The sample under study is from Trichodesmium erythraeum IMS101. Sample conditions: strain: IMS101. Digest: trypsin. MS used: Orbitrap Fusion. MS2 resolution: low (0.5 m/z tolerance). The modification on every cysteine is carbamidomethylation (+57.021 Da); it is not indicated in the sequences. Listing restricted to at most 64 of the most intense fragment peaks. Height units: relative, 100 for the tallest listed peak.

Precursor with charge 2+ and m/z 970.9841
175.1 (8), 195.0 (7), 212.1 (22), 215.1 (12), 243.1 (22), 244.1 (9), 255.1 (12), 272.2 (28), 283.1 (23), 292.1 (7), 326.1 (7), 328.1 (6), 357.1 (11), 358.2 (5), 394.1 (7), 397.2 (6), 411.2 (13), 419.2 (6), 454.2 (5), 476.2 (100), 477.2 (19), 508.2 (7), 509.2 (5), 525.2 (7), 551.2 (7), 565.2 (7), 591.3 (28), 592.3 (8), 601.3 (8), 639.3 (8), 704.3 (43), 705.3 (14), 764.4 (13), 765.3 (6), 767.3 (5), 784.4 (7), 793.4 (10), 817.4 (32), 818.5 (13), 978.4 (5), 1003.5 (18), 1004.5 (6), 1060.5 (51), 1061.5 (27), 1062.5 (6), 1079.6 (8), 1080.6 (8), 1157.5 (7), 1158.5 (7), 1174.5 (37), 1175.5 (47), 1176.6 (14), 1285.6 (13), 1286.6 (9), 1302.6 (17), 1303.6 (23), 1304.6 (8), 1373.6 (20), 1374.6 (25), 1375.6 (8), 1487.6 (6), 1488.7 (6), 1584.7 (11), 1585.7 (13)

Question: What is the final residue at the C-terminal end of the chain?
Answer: Arginine, R.

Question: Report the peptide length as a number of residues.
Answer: The peptide is 17 residues long.

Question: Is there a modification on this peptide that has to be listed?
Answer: None.

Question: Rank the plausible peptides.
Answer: LENPNAQNGWILDGFPR
Estimated confidence: firm, 99%

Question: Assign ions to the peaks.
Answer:
y1	175.1
a2	215.1
b2	243.1
y2-NH3	255.1
y2	272.2
b3	357.1
y3	419.2
b4	454.2
y4	476.2
y4+i	477.2
b5-NH3	551.2
y5	591.3
y5+i	592.3
b6	639.3
y6	704.3
y6+i	705.3
b7	767.3
y14^2	793.4
y7	817.4
y7+i	818.5
y8	1003.5
y8+i	1004.5
y9	1060.5
y9+i	1061.5
y10-NH3	1157.5
y10-NH3+i	1158.5
y10	1174.5
y11-NH3	1285.6
y11-NH3+i	1286.6
y11	1302.6
y12	1373.6
y13	1487.6
y13+i	1488.7
y14	1584.7
y14+i	1585.7

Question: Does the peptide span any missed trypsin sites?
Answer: No.

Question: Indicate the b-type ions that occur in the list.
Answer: b2, b3, b4, b6 and b7.

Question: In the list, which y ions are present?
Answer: y1, y2, y3, y4, y5, y6, y7, y8, y9, y10, y11, y12, y13 and y14.

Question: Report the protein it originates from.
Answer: Adenylate kinase (adk, Q110C6), residues 73 to 89.